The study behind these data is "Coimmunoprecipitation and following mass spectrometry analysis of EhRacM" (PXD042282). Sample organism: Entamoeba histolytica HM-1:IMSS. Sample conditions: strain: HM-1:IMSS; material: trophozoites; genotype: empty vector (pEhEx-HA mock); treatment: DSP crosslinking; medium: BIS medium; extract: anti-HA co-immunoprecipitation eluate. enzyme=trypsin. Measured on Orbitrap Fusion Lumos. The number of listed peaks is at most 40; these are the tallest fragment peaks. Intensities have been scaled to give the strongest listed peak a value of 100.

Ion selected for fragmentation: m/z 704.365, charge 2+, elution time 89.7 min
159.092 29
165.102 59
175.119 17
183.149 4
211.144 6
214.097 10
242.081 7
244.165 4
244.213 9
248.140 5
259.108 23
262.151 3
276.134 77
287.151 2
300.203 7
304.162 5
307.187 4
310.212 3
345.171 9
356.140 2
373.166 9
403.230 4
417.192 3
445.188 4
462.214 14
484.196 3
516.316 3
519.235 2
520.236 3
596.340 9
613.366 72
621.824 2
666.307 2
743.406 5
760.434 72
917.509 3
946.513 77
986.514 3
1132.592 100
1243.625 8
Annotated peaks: 159.092: Imm-W, 175.119: y1, 183.149: internal-PL-CO, 211.144: internal-PL, 248.140: a2, 259.108: b2-NH3, 276.134: b2, 304.162: y2, 307.187: y5++, 310.212: internal-PLV, 345.171: internal-WW-CO, 373.166: internal-WW, 403.230: y3, 445.188: b3-NH3, 462.214: b3, 516.316: y4, 520.236: internal-WWF, 596.340: y5-NH3, 613.366: y5, 621.824: y9-H2O++, 743.406: y6-NH3, 760.434: y6, 946.513: y7, 1132.592: y8, 1243.625: y9-NH3
Interpretation: FQWWFPLVER
Probability: 99%
Modifications: none
Explained intensity: 82%
Bonds covered: 8 of 9
Source protein: Grainin 2 (EHI_167310, A0A8U0WPU5)
Protein positions: 30-39
Observed mass: 1406.715 Da